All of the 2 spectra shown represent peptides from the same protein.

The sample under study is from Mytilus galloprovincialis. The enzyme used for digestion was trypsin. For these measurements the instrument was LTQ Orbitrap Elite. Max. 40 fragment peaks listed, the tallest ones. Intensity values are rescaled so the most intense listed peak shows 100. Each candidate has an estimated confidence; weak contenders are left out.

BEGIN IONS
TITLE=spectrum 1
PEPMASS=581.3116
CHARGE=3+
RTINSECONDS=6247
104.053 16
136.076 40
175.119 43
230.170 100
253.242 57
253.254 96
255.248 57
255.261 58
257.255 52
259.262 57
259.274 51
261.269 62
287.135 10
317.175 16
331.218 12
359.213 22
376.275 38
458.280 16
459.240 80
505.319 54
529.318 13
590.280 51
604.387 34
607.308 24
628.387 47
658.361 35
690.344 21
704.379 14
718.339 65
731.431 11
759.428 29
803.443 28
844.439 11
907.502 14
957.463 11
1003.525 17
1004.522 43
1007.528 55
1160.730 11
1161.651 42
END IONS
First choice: (tmt)-GGDMQVGTYVEK(tmt) (very strong)
Identified fragments: M immonium = 104.053, Y immonium = 136.076, intact tag = 230.170, y1 = 376.275, b3 = 459.240, y2 = 505.319, b4 = 590.280, y3 = 604.387, a5 = 690.344, b5 = 718.339, y6-H2O = 907.502, b8-H2O = 957.463

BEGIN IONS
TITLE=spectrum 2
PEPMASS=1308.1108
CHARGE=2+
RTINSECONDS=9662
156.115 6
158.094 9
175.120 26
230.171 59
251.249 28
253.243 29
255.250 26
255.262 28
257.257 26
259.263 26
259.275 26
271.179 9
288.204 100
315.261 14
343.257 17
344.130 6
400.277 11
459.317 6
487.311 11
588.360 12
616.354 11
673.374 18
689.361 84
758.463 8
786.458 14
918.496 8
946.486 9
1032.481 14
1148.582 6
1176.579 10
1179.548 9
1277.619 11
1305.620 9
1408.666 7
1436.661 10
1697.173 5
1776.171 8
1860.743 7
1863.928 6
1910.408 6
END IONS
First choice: (tmt)-LGSEGLC(cam)TEEMFPMDGAGTDLR (strong)
Identified fragments: y1-NH3 = 158.094, y1 = 175.120, intact tag = 230.171, y2-NH3 = 271.179, y2 = 288.204, a1 = 315.261, b1 = 343.257, PMD internal = 344.130, b2 = 400.277, a3 = 459.317, b3 = 487.311, a4 = 588.360, b4 = 616.354, b5 = 673.374, y7 = 689.361, a6 = 758.463, b6 = 786.458, a7 = 918.496, b7 = 946.486, y10 = 1032.481, a9 = 1148.582, b9 = 1176.579, y11 = 1179.548, b10 = 1305.620, a11 = 1408.666, b11 = 1436.661

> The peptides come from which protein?
NADH-ubiquinone oxidoreductase 75 kDa subunit, mitochondrial (MGAL_10B061494, A0A8B6H6W6).

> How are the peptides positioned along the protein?
GGDMQVGTYVEK (295-306), LGSEGLCTEEMFPMDGAGTDLR (455-476).

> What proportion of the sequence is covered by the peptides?
They cover 4% of the protein, 34 of its 816 residues.